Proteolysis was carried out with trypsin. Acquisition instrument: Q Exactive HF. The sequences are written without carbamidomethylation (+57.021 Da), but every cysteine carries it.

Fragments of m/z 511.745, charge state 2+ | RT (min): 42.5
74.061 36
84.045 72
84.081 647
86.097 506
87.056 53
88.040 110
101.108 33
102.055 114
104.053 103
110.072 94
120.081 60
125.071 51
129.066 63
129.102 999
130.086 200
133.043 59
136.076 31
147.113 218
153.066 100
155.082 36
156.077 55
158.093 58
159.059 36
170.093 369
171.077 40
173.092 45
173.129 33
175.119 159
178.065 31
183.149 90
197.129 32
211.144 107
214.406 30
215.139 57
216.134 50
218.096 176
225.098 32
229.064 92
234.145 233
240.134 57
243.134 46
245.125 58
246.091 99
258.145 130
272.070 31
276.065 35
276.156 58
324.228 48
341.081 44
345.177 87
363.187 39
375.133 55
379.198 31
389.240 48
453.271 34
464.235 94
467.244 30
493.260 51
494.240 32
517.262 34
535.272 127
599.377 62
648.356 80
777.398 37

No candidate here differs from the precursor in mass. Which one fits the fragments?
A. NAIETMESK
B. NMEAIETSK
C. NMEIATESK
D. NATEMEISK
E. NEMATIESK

C: NMEIATESK. Matching b and y ions: 3 for A, 7 for B, 9 for C, 2 for D and 5 for E.

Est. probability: 0.99
Peak assignments: 147.113 = y1+; 234.145 = y2+; 363.187 = y3+; 464.235 = y4+; 535.272 = y5+; 648.356 = y6+; 777.398 = y7+; 246.091 = b2+; 375.133 = b3+; 129.102 = y1-H2O+; 130.086 = y1-NH3+; 216.134 = y2-H2O+; 345.177 = y3-H2O+; 517.262 = y5-H2O+; 229.064 = b2-NH3+; 87.056 = a1+; 218.096 = a2+; 74.061 = T immonium; 84.045 = E-H2O immonium; 84.081 = K-NH3 immonium; 86.097 = L/I immonium; 101.108 = K immonium; 102.055 = E immonium; 104.053 = M immonium